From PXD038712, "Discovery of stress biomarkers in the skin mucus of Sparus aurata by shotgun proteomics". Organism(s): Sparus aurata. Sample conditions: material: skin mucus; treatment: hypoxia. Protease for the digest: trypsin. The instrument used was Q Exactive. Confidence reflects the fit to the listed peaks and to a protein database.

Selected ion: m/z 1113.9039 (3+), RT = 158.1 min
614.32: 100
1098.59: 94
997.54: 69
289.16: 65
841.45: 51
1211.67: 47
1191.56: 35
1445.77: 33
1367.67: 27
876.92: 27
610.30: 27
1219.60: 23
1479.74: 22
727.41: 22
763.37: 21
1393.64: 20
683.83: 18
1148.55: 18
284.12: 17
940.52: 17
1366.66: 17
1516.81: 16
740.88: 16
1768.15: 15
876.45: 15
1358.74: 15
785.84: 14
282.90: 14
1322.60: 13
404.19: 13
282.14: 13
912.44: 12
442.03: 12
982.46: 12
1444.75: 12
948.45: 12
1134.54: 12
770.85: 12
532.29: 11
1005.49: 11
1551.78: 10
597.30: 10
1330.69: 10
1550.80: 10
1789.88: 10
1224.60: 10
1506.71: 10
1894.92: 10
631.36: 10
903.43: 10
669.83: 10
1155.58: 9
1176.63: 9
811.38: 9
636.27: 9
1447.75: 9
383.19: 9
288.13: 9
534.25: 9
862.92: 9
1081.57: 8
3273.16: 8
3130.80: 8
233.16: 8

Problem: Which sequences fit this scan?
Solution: {"PGEVEEVAHSIAFLASDAASFITGVNLPIDGGR": "confident"}

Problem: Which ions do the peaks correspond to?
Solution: y(3) (289.16), y(4) (404.19), y(6) (614.32), y(7) (727.41), y(8) (841.45), y(9) (940.52), y(10) (997.54), y(11) (1098.59), y(12) (1211.67), y(13) (1358.74), y(14) (1445.77), y(15) (1516.81), y(18) (1789.88), b(3) (284.12), b(4) (383.19), b(8) (811.38), b(9) (948.45), b(11) (1148.55), b(12) (1219.60), b(12)^2 (610.30), b(13) (1366.66), b(13)^2 (683.83), b(14) (1479.74), b(15) (1550.80), b(17)^2 (876.92), b(18)^2 (912.44), b(19) (1894.92), y(6)-NH3 (597.30), y(11)-NH3 (1081.57), b(18)-H2O^2 (903.43), b(20)-H2O^2 (982.46), b(24)-H2O^2 (1191.56), b(13) 13C (1367.67)

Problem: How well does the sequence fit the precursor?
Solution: Against the calculated m/z of 1113.9000, the error is +3.5 ppm.

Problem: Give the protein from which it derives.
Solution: Zgc:101858 (zgc:101858, A0A671XMP5), residues 256 to 288.

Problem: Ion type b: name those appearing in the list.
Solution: b3, b4, b8, b9, b11, b12, b13, b14, b15, b17, b18 and b19.